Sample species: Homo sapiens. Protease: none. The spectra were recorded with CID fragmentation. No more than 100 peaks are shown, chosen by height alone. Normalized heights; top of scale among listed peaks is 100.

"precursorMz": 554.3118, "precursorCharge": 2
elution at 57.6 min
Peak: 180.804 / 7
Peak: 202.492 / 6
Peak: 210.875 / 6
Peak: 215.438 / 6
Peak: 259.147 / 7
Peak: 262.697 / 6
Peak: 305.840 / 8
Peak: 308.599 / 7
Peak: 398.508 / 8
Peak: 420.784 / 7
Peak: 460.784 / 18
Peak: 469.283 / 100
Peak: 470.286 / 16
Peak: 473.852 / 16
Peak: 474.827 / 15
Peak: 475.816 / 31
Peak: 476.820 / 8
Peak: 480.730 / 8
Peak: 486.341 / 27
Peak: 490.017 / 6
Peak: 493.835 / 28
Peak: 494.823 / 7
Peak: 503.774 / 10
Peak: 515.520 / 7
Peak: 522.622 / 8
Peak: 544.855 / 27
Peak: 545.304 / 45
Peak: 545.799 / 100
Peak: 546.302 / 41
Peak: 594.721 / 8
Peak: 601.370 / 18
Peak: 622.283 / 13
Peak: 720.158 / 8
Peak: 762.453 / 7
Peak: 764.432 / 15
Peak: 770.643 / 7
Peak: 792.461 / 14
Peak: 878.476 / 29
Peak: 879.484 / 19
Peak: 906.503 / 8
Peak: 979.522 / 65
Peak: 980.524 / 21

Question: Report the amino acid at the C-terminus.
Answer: Arginine, i.e. R.

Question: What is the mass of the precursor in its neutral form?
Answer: 1106.609 Da. Working: subtract the proton mass 1.00728 from the m/z, then multiply by 2.

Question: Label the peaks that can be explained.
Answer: 545.80: prec-NH3 2+; 979.52: y8; 545.30: prec-H2O 2+; 546.30: prec-NH3 2+ M+1; 878.48: y7; 486.34: y4; 980.52: y8 M+1; 879.48: y7 M+1; 601.37: y5; 764.43: y6; 622.28: b5

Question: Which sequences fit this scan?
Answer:
* KTNYDIVVR (0.99)

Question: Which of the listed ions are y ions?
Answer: y4, y5, y6, y7 and y8.